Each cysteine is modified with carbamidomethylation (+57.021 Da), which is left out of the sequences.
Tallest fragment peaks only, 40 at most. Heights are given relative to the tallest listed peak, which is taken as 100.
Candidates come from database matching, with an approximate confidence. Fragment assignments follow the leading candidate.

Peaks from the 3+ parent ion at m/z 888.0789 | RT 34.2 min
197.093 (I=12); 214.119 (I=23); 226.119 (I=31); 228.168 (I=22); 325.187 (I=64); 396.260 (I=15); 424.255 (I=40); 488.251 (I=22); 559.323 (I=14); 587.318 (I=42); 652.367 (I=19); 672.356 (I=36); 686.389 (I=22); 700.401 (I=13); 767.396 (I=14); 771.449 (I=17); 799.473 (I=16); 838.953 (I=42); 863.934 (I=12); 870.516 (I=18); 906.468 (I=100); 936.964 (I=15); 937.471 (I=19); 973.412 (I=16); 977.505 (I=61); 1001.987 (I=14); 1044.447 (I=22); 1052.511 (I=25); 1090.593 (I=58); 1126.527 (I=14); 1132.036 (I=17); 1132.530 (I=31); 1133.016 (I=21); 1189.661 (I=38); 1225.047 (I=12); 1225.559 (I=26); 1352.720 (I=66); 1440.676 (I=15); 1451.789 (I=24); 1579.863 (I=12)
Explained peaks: {"y20++ isotope": 1132.530, "b2": 214.119, "y6": 652.367, "y17++ isotope": 937.471, "y20++": 1132.036, "y13": 1440.676, "y17++": 936.964, "y10": 1126.527, "y7": 767.396, "b2-NH3": 197.093, "y22++": 1225.047}
Candidates: {"VNGECTEFSVVADKTEEDGVYSVK": 0.90}
PTMs: only the fixed ones | Cleavages seen: 7 of 23 | Neutral mass: 2661.215 Da

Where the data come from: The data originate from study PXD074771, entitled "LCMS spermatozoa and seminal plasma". The sample was obtained from Equus caballus. The sample: material: seminal plasma. The protease used was trypsin. Note that the data were acquired on Q Exactive HF with HCD fragmentation.